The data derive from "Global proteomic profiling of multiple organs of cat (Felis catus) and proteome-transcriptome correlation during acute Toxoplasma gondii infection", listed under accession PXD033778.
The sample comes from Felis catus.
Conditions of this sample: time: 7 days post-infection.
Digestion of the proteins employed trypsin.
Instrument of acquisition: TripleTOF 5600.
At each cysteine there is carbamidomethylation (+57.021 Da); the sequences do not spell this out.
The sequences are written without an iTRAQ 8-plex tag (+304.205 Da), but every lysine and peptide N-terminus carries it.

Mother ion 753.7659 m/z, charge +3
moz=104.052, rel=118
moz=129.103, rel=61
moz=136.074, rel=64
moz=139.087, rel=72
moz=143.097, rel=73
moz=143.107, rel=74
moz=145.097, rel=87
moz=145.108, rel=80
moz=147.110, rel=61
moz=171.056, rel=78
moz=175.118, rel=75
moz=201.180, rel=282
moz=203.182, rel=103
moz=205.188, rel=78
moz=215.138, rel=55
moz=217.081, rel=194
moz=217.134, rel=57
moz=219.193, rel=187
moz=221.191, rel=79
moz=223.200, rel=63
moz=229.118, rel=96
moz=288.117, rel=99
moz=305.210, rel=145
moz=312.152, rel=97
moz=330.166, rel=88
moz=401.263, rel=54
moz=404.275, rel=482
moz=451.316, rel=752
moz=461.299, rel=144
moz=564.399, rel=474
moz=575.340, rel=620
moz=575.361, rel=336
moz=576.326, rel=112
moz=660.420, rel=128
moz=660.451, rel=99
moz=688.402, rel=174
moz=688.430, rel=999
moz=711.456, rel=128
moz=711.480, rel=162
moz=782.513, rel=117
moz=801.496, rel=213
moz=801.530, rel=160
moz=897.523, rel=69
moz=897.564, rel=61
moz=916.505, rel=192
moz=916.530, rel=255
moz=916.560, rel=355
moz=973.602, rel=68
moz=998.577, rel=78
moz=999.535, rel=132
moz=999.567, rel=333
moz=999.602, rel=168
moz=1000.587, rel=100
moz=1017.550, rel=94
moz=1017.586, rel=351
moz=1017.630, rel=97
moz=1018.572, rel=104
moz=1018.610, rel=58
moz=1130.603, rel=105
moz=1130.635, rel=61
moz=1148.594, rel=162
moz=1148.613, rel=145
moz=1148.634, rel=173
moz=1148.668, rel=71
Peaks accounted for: 451.316 -> y1 +K, 564.399 -> y2 +L, 711.480 -> y3 +F, 782.513 -> y4 +A, 897.523 -> y5 +D, 998.577 -> y6 +T, 404.275 -> b1 +V, 461.299 -> b2 +G, 575.340 -> b3 +N, 688.430 -> b4 +I, 801.496 -> b5 +I, 916.530 -> b6 +D, 1017.586 -> b7 +T, 1148.634 -> b8 +M, 999.567 -> b7-H2O, 1130.603 -> b8-H2O, 215.138 -> int(IT), 217.081 -> int(DT), 229.118 -> int(ID), 288.117 -> int(TDA), 312.152 -> int(IDT-H2O), 330.166 -> int(IDT), 104.052 -> immonium M, 305.210 -> cleaved tag
Proposed sequence: VGNIIDTMITDAFLK [near certain]
Mods: only the fixed ones
Chemical formula: C88[13C]14H171N23[15N]2O29S
Matched intensity: 57%
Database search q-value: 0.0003
From protein: Deoxynucleoside triphosphate triphosphohydrolase SAMHD1 (SAMHD1, A0ABI8AJ15)
Taxon: Felis catus
Observed mass: 2258.276 Da
Stretches of unproven order: none